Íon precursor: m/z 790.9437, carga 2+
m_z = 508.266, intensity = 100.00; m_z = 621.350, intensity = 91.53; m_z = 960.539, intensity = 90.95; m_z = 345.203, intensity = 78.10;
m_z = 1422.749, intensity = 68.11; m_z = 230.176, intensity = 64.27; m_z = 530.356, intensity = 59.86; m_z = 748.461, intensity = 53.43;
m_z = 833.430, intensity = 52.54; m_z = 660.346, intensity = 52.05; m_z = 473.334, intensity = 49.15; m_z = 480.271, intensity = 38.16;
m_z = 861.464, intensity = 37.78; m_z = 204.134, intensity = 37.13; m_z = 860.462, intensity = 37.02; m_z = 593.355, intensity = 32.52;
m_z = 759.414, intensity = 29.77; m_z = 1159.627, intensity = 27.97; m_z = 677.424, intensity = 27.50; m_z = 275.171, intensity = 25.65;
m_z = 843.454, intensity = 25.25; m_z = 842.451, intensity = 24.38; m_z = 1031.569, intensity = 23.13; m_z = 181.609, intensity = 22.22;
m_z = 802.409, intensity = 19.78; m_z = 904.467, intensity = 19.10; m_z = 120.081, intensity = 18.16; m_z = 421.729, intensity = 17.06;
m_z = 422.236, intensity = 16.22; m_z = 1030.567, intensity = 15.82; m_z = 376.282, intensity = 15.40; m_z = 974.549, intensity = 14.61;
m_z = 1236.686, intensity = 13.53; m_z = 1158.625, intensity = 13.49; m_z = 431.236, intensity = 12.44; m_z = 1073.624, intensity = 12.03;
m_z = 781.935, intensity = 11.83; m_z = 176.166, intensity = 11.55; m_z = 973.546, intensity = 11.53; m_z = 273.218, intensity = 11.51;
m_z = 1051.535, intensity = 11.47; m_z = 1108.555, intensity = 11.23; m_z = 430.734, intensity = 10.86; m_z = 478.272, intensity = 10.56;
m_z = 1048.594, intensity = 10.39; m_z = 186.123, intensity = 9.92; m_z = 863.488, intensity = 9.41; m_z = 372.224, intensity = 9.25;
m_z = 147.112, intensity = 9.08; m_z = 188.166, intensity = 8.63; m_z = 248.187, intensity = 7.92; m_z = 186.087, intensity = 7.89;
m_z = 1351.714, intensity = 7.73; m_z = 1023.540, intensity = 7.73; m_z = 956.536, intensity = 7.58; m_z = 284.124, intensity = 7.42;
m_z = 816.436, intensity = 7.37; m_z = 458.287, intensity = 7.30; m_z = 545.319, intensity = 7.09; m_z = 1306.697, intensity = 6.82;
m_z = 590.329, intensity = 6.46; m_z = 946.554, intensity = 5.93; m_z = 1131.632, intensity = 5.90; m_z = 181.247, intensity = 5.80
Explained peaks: {"y1": 376.282, "y2": 473.334, "y3": 530.356, "y4": 677.424, "y5": 748.461, "y6": 863.488, "y7": 960.539, "y8": 1073.624, "y9": 1236.686, "b1": 345.203, "b2": 508.266, "b3": 621.350, "b5": 833.430, "b6": 904.467, "b7": 1051.535, "b8": 1108.555, "a2": 480.271, "a3": 593.355, "a7": 1023.540, "precursor-H2O++": 781.935, "internal PDA": 284.124, "immonium F": 120.081}
Candidate peptides:
* [TMT6plex]-DYLPDAFGPK[TMT6plex], 0.99
Modifications: a TMT 6/10/11-plex tag on the N-terminus and a TMT 6/10/11-plex tag on K10 | Molecular formula: C69[13C]8H115N13[15N]2O20 | Monoisotopic mass: 1579.8652 Da | Precursor error: +4.8 ppm | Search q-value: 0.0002 | Taxon: Escherichia coli | Neutral mass: 1579.873 Da | Order not fixed by the main ion series: none

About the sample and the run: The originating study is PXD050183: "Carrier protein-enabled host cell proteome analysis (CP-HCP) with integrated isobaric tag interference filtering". This sample is of Escherichia coli origin. Experimental condition: strain: DH5-alpha; material: cell lysate digest; medium: LB broth. Proteins were cut into peptides with trypsin. Which instrument and fragmentation? Orbitrap Fusion and HCD.